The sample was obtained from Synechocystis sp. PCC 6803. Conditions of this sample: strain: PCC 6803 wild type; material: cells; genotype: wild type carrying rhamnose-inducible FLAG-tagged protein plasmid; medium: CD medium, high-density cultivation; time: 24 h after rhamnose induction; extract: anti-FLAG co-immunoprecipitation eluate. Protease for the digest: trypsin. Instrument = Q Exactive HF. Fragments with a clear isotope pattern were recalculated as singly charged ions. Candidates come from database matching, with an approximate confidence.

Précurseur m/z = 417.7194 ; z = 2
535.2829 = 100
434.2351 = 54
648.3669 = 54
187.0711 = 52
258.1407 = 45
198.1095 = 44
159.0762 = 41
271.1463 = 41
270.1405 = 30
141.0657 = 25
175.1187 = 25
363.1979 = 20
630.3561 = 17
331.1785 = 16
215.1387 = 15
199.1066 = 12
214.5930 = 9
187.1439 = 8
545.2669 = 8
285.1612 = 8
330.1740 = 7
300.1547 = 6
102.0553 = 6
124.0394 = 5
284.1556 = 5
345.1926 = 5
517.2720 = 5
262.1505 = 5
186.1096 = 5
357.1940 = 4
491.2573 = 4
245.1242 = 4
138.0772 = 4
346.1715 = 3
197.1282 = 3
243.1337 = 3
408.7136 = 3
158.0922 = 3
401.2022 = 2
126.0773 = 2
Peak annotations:
* 102.0553 = imm. E
* 158.0922 = y1-NH3
* 159.0762 = a2
* 175.1187 = y1
* 187.0711 = b2
* 187.1439 = int. LT-CO
* 197.1282 = int. LT-H2O
* 215.1387 = int. LT
* 243.1337 = int. EL
* 245.1242 = y2-NH3
* 262.1505 = y2
* 300.1547 = b3
* 346.1715 = y3-NH3
* 363.1979 = y3
* 401.2022 = b4
* 408.7136 = p-H2O^2
* 434.2351 = y4
* 517.2720 = y5-H2O
* 535.2829 = y5
* 630.3561 = y6-H2O
* 648.3669 = y6
Best hit: GELTATSR (confident, 99%)
Monoisotopic mass: 833.4243 Da
Cleavages seen: 6 of 7
Source protein: Fructose-bisphosphate aldolase class 2 (fbaA, Q55664)
Species: Synechocystis sp.
Precursor neutral mass: 833.424 Da